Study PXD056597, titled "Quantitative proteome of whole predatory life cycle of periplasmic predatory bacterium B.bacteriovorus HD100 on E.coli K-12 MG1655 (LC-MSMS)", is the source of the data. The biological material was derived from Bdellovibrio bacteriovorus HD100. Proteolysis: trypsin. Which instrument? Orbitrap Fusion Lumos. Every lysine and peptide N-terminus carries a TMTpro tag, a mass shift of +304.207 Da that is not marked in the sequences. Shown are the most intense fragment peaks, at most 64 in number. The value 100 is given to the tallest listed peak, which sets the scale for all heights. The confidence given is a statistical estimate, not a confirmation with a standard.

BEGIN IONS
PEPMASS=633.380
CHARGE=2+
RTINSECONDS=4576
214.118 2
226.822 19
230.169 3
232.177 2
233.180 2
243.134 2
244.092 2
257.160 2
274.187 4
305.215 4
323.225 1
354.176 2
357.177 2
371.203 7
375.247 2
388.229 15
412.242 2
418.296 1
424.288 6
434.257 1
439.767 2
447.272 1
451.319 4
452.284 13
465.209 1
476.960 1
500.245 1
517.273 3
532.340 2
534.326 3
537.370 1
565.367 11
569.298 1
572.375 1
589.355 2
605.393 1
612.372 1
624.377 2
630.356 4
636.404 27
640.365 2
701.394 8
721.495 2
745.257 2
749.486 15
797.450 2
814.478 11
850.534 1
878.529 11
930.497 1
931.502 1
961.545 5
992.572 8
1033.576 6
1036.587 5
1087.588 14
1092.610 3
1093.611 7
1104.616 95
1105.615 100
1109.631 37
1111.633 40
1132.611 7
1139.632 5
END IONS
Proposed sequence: FLALENVR
How sure: near certain, 99%
Cleavages seen: 6 of 7
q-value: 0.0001
From protein: Methyltransferase (Bd0643, Q6MQ42)
Residues: 272-279
Residues the ladder does not order: V7-R8
Ion assignments: 274.187 = y2; 388.229 = y3; 517.273 = y4; 630.356 = y5; 701.394 = y6; 814.478 = y7; 452.284 = b1; 565.367 = b2; 636.404 = b3; 749.486 = b4; 878.529 = b5; 992.572 = b6; 257.160 = y2-17; 371.203 = y3-17; 500.245 = y4-17; 797.450 = y7-17; 424.288 = a1; 537.370 = a2; 721.495 = a4; 850.534 = a5; 624.377 = prec-18^2; 357.177 = internal LEN; 305.215 = cleaved tag